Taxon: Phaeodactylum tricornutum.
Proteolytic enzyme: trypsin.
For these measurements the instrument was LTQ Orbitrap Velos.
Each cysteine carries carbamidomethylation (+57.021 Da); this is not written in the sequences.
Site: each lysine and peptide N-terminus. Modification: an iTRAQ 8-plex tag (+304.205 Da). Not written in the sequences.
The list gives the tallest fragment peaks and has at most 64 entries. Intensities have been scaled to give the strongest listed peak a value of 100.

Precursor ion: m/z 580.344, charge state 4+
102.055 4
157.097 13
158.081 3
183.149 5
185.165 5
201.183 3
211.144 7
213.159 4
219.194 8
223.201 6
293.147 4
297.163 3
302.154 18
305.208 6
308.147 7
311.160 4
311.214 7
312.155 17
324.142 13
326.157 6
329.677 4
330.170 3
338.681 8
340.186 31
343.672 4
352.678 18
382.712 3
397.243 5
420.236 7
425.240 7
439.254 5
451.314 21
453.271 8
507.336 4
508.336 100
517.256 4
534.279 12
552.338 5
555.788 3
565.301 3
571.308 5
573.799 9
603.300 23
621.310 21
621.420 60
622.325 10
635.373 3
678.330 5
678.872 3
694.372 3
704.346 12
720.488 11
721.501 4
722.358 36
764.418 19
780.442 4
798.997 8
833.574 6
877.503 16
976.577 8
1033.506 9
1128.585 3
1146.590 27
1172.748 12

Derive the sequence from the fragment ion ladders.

The neutral mass calculated from the precursor m/z 580.344 and charge 4+ is 2317.347 Da.

The y series is read from the C-terminus and starts from water plus a proton (19.018):
y1 451.314: +432.296 = K(+304.21)
y2 508.336: +57.022 = G
y3 621.420: +113.084 = L/I
y4 720.488: +99.068 = V
y5 833.574: +113.086 = L/I
y 1172.748: +339.174 = an unresolved gap
Gap between the last y ion and the whole peptide (MH+): 1145.61 = an unresolved gap

Beginning at a proton (1.007), read the b ions from the N-terminus:
b1 420.236: +419.229 = D with the terminal +304.21
b2 534.279: +114.043 = N
b3 621.310: +87.031 = S
b4 722.358: +101.048 = T
b 1033.506: +311.148 = an unresolved gap
b 1146.590: +113.084 = L/I

The steps fix DNST[gap 311.148]L[gap 339.174]LVLGK, where a mass stands for residues that they leave open. Leu and Ile weigh the same, so both are written L.

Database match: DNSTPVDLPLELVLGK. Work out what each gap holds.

PVD accounts for the 311.148 gap (calc. 311.148).
PLE accounts for the 339.174 gap (calc. 339.179).
Whole peptide: calculated 2317.335 Da, measured 2317.347.

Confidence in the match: very high
Matched peaks:
451.314 → y1
508.336 → y2
621.420 → y3
311.214 → y3^2
720.488 → y4
833.574 → y5
1172.748 → y8
798.997 → y12^2
420.236 → b1
534.279 → b2
621.310 → b3
722.358 → b4
1033.506 → b7
1146.590 → b8
517.256 → b2-NH3
603.300 → b3-H2O
704.346 → b4-H2O
1128.585 → b8-H2O
183.149 → int. LP-CO
185.165 → int. LV-CO
211.144 → int. LP
213.159 → int. LV
312.155 → int. PVD
340.186 → int. PLE
425.240 → int. PVDL
439.254 → int. DLPL
453.271 → int. LPLE
552.338 → int. PLELV
635.373 → int. PVDLPL
102.055 → imm. E
305.208 → tag ion